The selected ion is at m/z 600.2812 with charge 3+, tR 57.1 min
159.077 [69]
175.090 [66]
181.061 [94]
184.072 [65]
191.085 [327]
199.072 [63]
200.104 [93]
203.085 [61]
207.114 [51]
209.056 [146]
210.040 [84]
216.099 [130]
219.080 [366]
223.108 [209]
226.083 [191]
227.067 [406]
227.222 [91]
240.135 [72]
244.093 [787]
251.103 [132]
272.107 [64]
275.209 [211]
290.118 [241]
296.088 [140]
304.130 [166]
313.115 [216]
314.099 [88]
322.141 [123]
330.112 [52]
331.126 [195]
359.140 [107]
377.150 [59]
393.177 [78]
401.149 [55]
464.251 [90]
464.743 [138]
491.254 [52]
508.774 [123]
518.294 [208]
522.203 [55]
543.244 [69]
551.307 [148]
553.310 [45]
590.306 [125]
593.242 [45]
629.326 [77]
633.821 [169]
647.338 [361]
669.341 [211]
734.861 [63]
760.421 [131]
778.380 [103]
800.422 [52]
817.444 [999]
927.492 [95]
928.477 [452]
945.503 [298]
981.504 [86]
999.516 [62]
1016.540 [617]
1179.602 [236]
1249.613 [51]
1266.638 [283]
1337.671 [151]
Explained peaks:
y2 +KK: 275.209
y4 +NE: 518.294
y5 +E: 647.338
y6 +I: 760.421
y7 +G: 817.444
y8 +Q: 945.503
y9 +A: 1016.540
y9++: 508.774
y10 +Y: 1179.602
y10++: 590.306
y11 +S: 1266.638
y11++: 633.821
y12 +A: 1337.671
y12++: 669.341
y13++ +M: 734.861
y14++ +S: 778.380
b2 +DQ: 244.093
b3 +S: 331.126
y5-H2O: 629.326
y7-NH3: 800.422
y8-H2O: 927.492
y8-NH3: 928.477
y8-H2O++: 464.251
y8-NH3++: 464.743
y9-NH3: 999.516
y11-NH3: 1249.613
b2-H2O: 226.083
b2-NH3: 227.067
b3-H2O: 313.115
b3-NH3: 314.099
a2: 216.099
AS internal: 159.077
MA-CO internal: 175.090
SM-CO internal: 191.085
AQ internal: 200.104
MA internal: 203.085
SM internal: 219.080
SY-CO internal: 223.108
SY internal: 251.103
SMA-H2O internal: 272.107
SMA internal: 290.118
ASY-H2O internal: 304.130
ASY internal: 322.141
SMAS internal: 377.150
ASYA internal: 393.177
Leading candidate: DQSMASYAQGIENEKK (confidence 99%)
Formula: C74H119N21O29S
Calculated monoisotopic mass: 1797.8203 Da
Error: +0.8 ppm
Bonds covered: 12 of 15
Source protein: ATP synthase subunit b (atp5pb, Q5XJJ3)
Precursor neutral mass: 1797.822 Da
Stretches of unproven order: D1-Q2, N13-E14

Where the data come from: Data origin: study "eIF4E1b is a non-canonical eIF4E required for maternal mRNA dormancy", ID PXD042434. The material is from Danio rerio. Proteolytic enzyme: trypsin. Fragmentation was carried out by HCD.